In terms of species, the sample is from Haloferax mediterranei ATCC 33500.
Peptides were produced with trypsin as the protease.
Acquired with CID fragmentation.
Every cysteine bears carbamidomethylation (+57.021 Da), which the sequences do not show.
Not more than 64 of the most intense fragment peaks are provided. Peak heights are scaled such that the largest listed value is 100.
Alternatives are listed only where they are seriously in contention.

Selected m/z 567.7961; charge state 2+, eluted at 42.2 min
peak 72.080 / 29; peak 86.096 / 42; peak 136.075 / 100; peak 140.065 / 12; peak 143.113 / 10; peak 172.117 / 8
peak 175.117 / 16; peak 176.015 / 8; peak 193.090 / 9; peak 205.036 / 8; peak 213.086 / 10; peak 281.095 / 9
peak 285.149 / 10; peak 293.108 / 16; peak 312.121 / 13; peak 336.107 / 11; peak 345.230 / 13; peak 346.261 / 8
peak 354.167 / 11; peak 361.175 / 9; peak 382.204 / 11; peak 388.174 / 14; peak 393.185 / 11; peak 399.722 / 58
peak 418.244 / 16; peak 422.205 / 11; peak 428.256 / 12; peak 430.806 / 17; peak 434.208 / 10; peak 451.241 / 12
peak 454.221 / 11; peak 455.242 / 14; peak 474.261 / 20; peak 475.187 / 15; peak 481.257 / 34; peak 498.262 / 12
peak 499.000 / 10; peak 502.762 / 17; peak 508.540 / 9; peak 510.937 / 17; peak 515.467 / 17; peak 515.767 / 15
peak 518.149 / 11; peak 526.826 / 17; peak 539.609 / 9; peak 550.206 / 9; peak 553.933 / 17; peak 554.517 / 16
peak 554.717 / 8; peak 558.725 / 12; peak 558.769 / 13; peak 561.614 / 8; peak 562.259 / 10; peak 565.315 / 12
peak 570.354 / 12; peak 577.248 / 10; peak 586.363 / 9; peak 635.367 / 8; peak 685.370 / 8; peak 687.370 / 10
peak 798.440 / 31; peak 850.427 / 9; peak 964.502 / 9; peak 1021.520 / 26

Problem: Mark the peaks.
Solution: y1 +R 175.117, y4 +GIE 474.261, y6 +NV 687.370, y7 +Y 850.427, y9 +GG 964.502, y10 +G 1021.520, b4 285.149, b6 +YN 562.259, imm. V 72.080, imm. L/I 86.096, imm. Y 136.075

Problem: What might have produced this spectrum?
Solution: LGGGYNVGIER
Certainty: good

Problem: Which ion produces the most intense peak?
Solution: m/z 136.075 represents imm. Y, namely the immonium ion of tyrosine.

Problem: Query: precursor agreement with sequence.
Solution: The calculated m/z comes out at 567.7987, for an error of -4.6 ppm.

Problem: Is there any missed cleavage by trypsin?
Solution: Zero.